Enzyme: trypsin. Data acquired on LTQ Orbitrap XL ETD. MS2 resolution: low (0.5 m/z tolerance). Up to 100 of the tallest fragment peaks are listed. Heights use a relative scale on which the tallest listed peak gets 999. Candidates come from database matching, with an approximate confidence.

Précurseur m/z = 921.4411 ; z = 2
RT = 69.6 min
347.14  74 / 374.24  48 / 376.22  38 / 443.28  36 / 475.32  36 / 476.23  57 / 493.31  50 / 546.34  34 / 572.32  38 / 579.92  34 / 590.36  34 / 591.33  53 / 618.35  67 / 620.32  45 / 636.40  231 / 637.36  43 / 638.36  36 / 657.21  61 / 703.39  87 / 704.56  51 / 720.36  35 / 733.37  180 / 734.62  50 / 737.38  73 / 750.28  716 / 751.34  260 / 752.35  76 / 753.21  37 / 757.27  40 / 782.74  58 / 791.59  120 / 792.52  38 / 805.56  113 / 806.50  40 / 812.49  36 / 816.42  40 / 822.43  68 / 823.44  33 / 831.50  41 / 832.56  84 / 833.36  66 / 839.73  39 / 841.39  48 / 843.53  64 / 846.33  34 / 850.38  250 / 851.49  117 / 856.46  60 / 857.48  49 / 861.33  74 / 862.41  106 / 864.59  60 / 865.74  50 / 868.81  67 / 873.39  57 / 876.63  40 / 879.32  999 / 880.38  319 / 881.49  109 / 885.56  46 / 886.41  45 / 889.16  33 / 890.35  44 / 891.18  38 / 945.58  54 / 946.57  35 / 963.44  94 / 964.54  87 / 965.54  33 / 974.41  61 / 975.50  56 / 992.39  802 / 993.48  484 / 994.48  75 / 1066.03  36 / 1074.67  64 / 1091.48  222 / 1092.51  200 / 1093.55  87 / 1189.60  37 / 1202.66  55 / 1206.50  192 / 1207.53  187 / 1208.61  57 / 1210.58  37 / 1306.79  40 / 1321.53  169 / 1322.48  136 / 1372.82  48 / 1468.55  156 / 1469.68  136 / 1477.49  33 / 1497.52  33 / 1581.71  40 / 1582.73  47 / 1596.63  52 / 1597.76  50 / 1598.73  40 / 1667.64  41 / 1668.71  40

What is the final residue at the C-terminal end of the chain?
R, arginine.

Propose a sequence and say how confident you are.
IFLFDDVLENC(cam)ETAR
Est. probability: 0.99
Also possible: none found

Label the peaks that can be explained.
347.14 y3, 374.24 b3, 476.23 y4, 493.31 a4, 636.40 b5 or y5, 733.37 b6-H2O, 750.28 y6, 751.34 b6, 752.35 b6 isotope, 791.59 y13 2+, 822.43 a7, 850.38 b7, 851.49 b7 isotope, 861.33 y7-H2O, 879.32 y7, 880.38 y7 isotope, 963.44 b8, 974.41 y8-H2O, 992.39 y8, 993.48 y8 isotope, 1091.48 y9, 1206.50 y10, 1321.53 y11, 1322.48 y11 isotope, 1468.55 y12, 1469.68 y12 isotope, 1581.71 y13, 1582.73 y13 isotope, 1596.63 b13, 1597.76 b13 isotope, 1667.64 b14, 1668.71 b14 isotope

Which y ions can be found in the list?
y3, y4, y6, y7, y8, y9, y10, y11, y12 and y13.

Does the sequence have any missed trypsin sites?
None present.

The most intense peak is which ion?
The signal at m/z 879.32 corresponds to y7, namely the last 7 residues (ENCETAR), charge 1+.